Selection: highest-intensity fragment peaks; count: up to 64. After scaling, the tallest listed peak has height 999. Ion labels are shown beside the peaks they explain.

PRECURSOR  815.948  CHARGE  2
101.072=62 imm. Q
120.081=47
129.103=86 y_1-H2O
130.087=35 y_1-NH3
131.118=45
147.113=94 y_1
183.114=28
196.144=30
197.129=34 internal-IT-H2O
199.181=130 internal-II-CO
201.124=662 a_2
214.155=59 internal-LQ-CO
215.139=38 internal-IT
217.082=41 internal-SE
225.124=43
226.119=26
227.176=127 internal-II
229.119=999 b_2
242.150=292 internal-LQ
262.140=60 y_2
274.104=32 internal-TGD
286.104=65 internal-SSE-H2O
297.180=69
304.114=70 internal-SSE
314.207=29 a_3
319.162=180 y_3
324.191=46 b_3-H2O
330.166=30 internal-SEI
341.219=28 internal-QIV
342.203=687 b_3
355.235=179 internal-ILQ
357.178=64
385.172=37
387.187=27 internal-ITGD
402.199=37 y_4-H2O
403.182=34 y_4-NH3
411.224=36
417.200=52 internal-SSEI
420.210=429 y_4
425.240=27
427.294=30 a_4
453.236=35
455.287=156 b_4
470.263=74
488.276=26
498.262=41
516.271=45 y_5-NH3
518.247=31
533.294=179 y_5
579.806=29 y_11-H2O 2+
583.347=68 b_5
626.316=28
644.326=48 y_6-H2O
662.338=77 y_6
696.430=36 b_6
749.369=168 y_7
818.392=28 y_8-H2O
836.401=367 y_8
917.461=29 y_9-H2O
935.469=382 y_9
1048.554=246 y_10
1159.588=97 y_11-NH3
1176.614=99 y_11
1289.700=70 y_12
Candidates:
* DIILQIVSSEITGDK, near certain
Modified residues: none | Chemical formula: C71H123N17O26 | Share of listed intensity explained: 91% | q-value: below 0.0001 | Source protein: Large ribosomal subunit protein uL18 (rpl-5, O59953) | Position in protein: 59-73 | Taxon: Neurospora crassa | Stretches of unproven order: D1-I2

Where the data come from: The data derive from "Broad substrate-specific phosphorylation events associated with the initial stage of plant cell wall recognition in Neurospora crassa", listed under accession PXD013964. Source species: Neurospora crassa. The sample: strain: FGSC 2489; genotype: wild type; medium: Vogel's salts, pre-grown on 2% sucrose; treatment: D-galacturonic acid + L-rhamnose; dose: 1 mM each; time: 2 minute. The peptides come from proteins digested with trypsin. Instrument for these spectra: Q Exactive.